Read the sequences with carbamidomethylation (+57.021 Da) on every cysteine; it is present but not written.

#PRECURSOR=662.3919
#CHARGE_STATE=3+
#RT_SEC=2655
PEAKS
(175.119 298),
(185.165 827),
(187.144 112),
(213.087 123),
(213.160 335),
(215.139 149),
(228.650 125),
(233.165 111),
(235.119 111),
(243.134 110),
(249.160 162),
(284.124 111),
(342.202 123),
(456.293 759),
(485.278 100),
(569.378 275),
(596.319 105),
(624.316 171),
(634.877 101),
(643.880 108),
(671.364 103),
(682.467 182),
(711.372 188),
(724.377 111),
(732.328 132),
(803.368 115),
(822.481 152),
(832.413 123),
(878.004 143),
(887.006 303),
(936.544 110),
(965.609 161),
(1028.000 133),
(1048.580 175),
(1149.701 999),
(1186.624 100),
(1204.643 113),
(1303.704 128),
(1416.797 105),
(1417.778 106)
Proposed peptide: LVELLMHPSPSVLIPALR
Probability: 99%
Competing matches: none found
Modified residues: none | Error: -0.2 ppm | Share of listed intensity explained: 74% | Cleavages seen: 12 of 17 | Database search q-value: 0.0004 | Order not fixed by the main ion series: P8-S9, P10-S11, P15-L17
Peak annotations:
- y(1), 175.119
- a(2), 185.165
- b(2), 213.160
- EL-CO internal, 215.139
- y(4)(2+), 228.650
- HP internal, 235.119
- EL internal, 243.134
- b(3), 342.202
- y(4), 456.293
- y(5), 569.378
- y(12)-H2O(2+), 634.877
- y(12)(2+), 643.880
- y(6), 682.467
- y(15)(2+), 822.481
- y(16)-H2O(2+), 878.004
- y(16)(2+), 887.006
- y(17)(2+), 936.544
- y(9), 965.609
- y(11), 1149.701
- b(11)-H2O, 1186.624
- b(11), 1204.643
- b(12), 1303.704
- b(13), 1416.797
- y(13), 1417.778

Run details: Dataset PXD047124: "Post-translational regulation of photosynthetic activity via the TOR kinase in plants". The sample originates from Nicotiana benthamiana. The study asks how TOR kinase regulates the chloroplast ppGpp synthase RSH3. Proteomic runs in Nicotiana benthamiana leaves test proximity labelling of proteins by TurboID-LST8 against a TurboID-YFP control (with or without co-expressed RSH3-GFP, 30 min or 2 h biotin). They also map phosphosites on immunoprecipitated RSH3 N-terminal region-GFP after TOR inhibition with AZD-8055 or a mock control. Sample details: material: leaf; treatment: AZD-8055 (TOR inhibitor); dose: 10 µM. The sample was digested using trypsin. Spectra were recorded on Q Exactive using HCD fragmentation.